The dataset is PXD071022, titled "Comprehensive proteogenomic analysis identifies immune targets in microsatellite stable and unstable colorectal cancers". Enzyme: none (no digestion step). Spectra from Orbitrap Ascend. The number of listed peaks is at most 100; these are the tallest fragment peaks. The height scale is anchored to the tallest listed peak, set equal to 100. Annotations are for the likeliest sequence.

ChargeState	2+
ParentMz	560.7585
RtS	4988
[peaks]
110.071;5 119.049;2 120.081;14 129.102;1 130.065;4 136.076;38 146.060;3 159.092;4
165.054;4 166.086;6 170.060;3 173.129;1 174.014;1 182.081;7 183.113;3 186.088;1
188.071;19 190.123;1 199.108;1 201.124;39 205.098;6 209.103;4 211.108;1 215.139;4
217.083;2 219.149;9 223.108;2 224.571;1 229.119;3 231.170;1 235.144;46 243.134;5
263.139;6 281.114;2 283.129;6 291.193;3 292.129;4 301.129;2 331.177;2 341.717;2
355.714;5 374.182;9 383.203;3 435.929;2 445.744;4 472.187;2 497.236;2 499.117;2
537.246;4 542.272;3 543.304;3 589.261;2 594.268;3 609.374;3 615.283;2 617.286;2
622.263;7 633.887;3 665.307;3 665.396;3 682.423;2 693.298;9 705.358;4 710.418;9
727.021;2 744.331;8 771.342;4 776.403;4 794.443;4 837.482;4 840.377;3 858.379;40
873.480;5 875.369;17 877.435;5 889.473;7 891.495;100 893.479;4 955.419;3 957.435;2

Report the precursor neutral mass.
1119.502 Da, i.e. (m/z − 1.00728) × 2.

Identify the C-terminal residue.
Residue: phenylalanine (F).

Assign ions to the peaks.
{"imm. H": 110.071, "imm. F": 120.081, "imm. Y": 136.076, "y1": 166.086, "a2": 235.144, "b2": 263.139, "y3": 374.182, "y4": 537.246, "y6": 771.342, "y7": 858.379, "b8": 955.419, "y8": 957.435}

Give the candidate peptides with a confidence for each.
1. YVSSFYHAF (prob. 0.99)

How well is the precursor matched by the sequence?
From the calculated m/z, 560.7585, an error of -0.1 ppm follows.

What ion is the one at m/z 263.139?
m/z 263.139 = b2; the first 2 residues (YV), charge 1+.

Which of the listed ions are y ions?
y1, y3, y4, y6, y7 and y8.